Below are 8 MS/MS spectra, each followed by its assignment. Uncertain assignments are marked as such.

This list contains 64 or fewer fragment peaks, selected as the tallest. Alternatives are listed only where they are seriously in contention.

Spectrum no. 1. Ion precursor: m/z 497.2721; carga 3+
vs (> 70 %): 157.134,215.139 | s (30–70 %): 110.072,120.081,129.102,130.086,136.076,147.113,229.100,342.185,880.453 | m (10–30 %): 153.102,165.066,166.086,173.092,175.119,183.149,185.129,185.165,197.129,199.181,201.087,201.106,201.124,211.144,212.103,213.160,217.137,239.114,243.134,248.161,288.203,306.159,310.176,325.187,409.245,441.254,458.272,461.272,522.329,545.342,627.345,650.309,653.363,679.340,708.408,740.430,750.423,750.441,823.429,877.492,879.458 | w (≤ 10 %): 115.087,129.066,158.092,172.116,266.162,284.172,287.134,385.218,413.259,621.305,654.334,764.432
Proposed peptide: AIAEVEHLLETHK, 0.95
Chemical formula: C66H108N18O21; Bonds covered: 7 of 12; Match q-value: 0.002; Cleavage: one end was not made by the enzyme
Interpreted peaks:
147.113  y1
284.172  y2
385.218  y3
627.345  y5
740.430  y6
877.492  y7
185.129  b2
129.102  y1-H2O
130.086  y1-NH3
266.162  y2-H2O
157.134  a2
110.072  imm(H)

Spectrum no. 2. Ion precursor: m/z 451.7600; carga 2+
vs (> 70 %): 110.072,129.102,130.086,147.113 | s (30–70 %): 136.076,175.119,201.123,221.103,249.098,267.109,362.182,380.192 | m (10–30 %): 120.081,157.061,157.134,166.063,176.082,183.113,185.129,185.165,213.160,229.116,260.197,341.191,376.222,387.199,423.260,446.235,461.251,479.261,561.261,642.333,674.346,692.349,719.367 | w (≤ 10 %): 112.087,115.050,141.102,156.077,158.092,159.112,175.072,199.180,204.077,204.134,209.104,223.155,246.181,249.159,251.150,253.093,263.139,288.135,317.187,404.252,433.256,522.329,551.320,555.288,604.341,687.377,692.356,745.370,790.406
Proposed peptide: EHIVYLK picked at isotope +1, 0.90
Chemical formula: C43H68N10O11; Bonds covered: 5 of 6; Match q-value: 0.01
Interpreted peaks:
147.113  y1
260.197  y2
423.260  y3
522.329  y4
267.109  b2
380.192  b3
479.261  b4
129.102  y1-H2O
130.086  y1-NH3
249.098  b2-H2O
362.182  b3-H2O
461.251  b4-H2O
185.165  internal IV-CO
213.160  internal IV
223.155  internal HI-CO
251.150  internal HI
263.139  internal VY
376.222  internal IVY
110.072  imm(H)
136.076  imm(Y)

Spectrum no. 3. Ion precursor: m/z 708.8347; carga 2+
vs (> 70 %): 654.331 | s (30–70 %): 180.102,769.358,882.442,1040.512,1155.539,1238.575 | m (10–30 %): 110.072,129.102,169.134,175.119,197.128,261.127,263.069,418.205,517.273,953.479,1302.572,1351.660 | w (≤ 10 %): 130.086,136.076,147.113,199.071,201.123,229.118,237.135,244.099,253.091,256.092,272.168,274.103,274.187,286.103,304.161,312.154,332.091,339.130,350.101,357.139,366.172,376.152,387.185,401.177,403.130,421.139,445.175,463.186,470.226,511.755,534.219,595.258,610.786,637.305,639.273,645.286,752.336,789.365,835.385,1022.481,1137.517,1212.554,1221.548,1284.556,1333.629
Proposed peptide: IM(+15.99)DSALDHVNER picked at isotope +1, 0.99
Chemical formula: C57H94N18O22S; Bonds covered: 11 of 11; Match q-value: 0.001
Interpreted peaks:
175.119  y1
304.161  y2
418.205  y3
517.273  y4
654.331  y5
769.358  y6
882.442  y7
953.479  y8
1040.512  y9
1155.539  y10
1302.572  y11
261.127  b2
376.152  b3
463.186  b4
534.219  b5
401.177  y3-NH3
637.305  y5-NH3
752.336  y6-NH3
511.755  y9-H2O++
1137.517  y10-H2O
1238.575  y11-CH4SO
1284.556  y11-H2O
197.128  b2-CH4SO
312.154  b3-CH4SO
445.175  b4-H2O
470.226  b5-CH4SO
201.123  internal LD-CO
229.118  internal LD
237.135  internal HV
253.091  internal DH
256.092  internal DSA-H2O
263.069  internal M(+15.99)D
274.103  internal DSA
332.091  internal M(+15.99)DS-H2O
350.101  internal M(+15.99)DS
387.185  internal DSAL
421.139  internal M(+15.99)DSA
110.072  imm(H)

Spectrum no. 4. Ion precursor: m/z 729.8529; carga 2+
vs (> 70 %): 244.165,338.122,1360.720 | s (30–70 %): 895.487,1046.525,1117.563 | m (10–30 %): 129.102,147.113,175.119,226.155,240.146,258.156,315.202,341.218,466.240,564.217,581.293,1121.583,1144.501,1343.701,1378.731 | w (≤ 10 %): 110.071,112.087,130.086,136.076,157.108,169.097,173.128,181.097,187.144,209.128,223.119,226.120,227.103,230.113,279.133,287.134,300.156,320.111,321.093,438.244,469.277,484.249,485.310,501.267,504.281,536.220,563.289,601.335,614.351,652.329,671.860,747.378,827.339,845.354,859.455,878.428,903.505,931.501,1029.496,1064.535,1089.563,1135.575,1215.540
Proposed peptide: RT(+79.97)PEPPSIADAPK, 0.99
Chemical formula: C60H100N17O23P; Bonds covered: 7 of 12; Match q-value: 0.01
Interpreted peaks:
147.113  y1
244.165  y2
315.202  y3
501.267  y5
614.351  y6
895.487  y9
1121.583  y11
338.122  b2
564.217  b4
845.354  b7
1144.501  b10
1215.540  b11
129.102  y1-H2O
130.086  y1-NH3
226.155  y2-H2O
240.146  b2-H3PO4
320.111  b2-H2O
321.093  b2-NH3
466.240  b4-H3PO4
563.289  b5-H3PO4
747.378  b7-H3PO4
827.339  b7-H2O
931.501  b9-H3PO4
1046.525  b10-H3PO4
1117.563  b11-H3PO4
536.220  a4
169.097  internal AP
227.103  internal PE
300.156  internal IAD
581.293  internal PPSIAD
112.087  imm(R-NH3)

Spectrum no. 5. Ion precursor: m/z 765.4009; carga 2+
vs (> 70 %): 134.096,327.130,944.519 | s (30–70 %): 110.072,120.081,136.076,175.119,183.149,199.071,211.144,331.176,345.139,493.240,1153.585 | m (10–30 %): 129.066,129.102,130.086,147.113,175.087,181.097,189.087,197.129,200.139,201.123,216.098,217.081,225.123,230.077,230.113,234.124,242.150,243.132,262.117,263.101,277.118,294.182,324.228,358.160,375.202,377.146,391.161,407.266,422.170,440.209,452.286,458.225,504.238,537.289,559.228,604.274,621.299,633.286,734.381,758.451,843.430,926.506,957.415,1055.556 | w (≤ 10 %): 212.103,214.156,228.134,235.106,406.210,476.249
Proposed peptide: DTQLQPLLQSGW(+15.99)K, 0.75; alternatively anything else, 0.25
Interpreted peaks:
147.113  y1
406.210  y3
493.240  y4
621.299  y5
734.381  y6
944.519  y8
217.081  b2
345.139  b3
458.225  b4
129.102  y1-H2O
130.086  y1-NH3
331.176  y2-H2O
604.274  y5-NH3
926.506  y8-H2O
1055.556  y9-NH3
199.071  b2-H2O
327.130  b3-H2O
440.209  b4-H2O
189.087  a2
324.228  internal PLL
452.286  internal LQPL

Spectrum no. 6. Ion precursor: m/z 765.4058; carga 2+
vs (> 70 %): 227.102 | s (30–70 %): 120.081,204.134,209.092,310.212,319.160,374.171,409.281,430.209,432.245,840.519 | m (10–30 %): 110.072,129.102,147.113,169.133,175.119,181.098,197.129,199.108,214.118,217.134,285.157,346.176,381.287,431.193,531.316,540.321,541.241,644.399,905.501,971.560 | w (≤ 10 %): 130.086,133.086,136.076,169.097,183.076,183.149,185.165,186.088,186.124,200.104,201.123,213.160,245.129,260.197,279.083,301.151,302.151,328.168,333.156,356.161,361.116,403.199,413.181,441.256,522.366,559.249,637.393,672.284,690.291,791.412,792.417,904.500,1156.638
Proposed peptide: (+27.99)-TPFGQMPVLVIDGK, 0.85; alternatively anything else, 0.15
Chemical formula: C70H112N16O20S; Bonds covered: 11 of 13; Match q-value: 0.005
Interpreted peaks:
147.113  y1
204.134  y2
319.160  y3
432.245  y4
531.316  y5
644.399  y6
840.519  y8
971.560  y9
1156.638  y11
227.102  b2
374.171  b3
431.193  b4
559.249  b5
690.291  b6
129.102  y1-H2O
130.086  y1-NH3
186.124  y2-H2O
301.151  y3-H2O
209.092  b2-H2O
356.161  b3-H2O
413.181  b4-H2O
541.241  b5-H2O
672.284  b6-H2O
199.108  a2
346.176  a3
403.199  a4
169.133  internal PV-CO
185.165  internal VL-CO
186.088  internal GQ
197.129  internal PV
213.160  internal VL
217.134  internal PF-CO
245.129  internal PF
302.151  internal PFG
310.212  internal PVL
328.168  internal MPV
333.156  internal FGQ
409.281  internal PVLV
430.209  internal PFGQ
441.256  internal MPVL
522.366  internal PVLVI
637.393  internal PVLVID
120.081  imm(F)

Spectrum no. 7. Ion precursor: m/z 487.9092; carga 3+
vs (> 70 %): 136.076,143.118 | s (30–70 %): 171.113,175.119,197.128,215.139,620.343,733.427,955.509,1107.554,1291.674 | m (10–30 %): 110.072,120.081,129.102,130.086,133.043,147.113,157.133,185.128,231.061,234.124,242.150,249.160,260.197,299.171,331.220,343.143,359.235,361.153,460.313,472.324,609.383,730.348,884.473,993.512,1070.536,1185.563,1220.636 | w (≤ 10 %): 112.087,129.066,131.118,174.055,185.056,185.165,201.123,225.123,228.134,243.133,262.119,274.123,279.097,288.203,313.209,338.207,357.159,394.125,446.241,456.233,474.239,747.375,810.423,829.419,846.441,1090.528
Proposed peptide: IYDDAGW(+31.99)HIAIR, 0.90
Chemical formula: C66H96N18O20; Bonds covered: 8 of 11; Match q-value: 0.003
Interpreted peaks:
175.119  y1
288.203  y2
472.324  y4
609.383  y5
884.473  y7
955.509  y8
1070.536  y9
1185.563  y10
810.423  y6-NH3
249.160  a2
394.125  internal YDD
110.072  imm(H)
112.087  imm(R-NH3)
136.076  imm(Y)

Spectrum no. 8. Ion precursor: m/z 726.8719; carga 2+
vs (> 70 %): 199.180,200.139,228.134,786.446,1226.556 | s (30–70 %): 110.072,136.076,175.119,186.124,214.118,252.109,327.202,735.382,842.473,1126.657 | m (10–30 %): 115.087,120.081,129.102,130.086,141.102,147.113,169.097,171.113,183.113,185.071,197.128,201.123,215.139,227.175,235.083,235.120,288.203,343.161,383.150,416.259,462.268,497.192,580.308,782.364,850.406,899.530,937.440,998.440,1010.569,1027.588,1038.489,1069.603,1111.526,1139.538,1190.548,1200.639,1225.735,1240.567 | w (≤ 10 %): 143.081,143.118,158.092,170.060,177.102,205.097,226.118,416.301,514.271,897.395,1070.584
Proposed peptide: NHMNIPTIDQLR picked at isotope +1, 0.90
Chemical formula: C61H102N20O19S; Bonds covered: 7 of 11; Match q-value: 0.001
Interpreted peaks:
175.119  y1
288.203  y2
416.259  y3
842.473  y7
1069.603  y9
1200.639  y10
252.109  b2
383.150  b3
497.192  b4
158.092  y1-NH3
235.083  b2-NH3
110.072  imm(H)

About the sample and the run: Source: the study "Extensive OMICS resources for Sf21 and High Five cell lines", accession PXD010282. The study covers Spodoptera frugiperda and Trichoplusia ni. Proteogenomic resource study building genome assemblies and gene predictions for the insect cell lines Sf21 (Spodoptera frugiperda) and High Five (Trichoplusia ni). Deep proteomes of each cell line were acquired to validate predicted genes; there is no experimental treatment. The sample was digested using trypsin. Where isotope peaks gave a fragment's charge, it was converted to its singly charged m/z.